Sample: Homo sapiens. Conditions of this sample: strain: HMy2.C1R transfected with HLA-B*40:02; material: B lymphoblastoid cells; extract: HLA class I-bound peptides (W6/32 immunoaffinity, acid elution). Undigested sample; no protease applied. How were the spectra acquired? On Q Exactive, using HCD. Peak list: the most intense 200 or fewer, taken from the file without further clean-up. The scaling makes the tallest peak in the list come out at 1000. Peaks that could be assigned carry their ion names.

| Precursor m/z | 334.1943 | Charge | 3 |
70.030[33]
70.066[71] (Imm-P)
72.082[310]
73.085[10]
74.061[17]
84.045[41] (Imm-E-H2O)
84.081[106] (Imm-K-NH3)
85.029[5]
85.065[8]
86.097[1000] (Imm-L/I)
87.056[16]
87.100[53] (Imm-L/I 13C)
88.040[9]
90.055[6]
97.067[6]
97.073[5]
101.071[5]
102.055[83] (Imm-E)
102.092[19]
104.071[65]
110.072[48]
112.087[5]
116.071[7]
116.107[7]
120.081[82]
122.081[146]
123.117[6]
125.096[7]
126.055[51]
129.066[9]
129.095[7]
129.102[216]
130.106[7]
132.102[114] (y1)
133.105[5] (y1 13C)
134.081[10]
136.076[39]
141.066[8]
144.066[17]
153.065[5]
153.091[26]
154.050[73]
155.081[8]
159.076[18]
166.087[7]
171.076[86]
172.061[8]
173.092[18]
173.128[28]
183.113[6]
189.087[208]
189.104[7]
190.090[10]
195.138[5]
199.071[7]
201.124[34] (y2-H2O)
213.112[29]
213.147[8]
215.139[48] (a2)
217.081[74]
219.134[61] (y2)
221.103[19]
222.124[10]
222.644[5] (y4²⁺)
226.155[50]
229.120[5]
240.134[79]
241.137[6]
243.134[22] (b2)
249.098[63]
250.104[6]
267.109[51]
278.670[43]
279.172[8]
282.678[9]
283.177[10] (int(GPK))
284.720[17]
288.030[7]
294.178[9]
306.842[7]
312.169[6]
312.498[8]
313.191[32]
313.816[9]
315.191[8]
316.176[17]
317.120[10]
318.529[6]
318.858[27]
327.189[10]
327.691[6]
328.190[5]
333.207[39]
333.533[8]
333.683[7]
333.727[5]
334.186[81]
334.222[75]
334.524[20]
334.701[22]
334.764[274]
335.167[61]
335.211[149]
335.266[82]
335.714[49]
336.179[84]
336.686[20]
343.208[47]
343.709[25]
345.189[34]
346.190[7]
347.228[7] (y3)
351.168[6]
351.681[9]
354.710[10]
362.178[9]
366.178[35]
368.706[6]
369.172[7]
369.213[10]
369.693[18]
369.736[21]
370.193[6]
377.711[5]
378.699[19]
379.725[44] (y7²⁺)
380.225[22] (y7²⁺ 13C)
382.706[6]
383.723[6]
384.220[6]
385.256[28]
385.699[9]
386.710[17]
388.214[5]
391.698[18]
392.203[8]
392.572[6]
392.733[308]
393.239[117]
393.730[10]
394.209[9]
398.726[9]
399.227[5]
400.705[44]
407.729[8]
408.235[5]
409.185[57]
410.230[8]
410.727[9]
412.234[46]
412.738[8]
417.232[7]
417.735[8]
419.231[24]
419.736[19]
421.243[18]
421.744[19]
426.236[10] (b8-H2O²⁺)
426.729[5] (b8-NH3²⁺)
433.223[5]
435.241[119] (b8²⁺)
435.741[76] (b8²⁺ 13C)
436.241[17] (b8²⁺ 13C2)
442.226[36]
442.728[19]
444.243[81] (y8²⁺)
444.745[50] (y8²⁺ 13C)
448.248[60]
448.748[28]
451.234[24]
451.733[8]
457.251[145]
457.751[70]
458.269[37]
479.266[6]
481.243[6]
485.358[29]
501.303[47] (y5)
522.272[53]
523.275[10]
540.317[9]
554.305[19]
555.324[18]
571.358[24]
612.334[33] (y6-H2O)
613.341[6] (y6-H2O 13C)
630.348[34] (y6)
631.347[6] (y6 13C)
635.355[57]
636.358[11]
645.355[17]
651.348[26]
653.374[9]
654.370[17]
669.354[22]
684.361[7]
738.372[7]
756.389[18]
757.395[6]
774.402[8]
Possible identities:
  LEKEGPKSL 0.98
Mods: none
Theoretical neutral mass: 999.5601 Da
Share of listed intensity explained: 30%
Cleavages seen: 8 of 8
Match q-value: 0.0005
Organism: Homo sapiens
Measured neutral mass: 999.561 Da
Residues whose order the peaks leave open: none